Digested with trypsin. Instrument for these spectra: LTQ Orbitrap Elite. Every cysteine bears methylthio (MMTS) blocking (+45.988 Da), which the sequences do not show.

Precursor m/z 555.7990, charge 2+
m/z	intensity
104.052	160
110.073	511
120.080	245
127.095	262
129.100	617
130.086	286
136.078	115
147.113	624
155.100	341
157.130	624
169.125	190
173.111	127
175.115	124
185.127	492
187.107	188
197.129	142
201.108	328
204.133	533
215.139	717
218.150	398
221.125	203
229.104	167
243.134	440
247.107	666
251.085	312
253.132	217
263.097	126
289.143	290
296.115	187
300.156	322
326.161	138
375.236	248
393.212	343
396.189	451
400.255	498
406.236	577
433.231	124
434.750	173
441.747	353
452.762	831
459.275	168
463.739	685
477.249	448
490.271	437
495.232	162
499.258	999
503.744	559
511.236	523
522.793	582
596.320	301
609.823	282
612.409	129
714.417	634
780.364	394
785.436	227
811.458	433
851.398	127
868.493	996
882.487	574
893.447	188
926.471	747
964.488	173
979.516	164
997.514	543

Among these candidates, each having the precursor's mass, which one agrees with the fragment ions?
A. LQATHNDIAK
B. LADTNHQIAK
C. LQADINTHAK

Candidate B: LADTNHQIAK.

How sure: confident
Identified fragments: 110.07 imm. H; 130.09 y1-NH3; 147.11 y1; 185.13 b2; 218.15 y2; 300.16 b3; 463.74 y8(2+); 499.26 y9(2+); 780.36 b7; 893.45 b8; 926.47 y8; 964.49 b9; 997.51 y9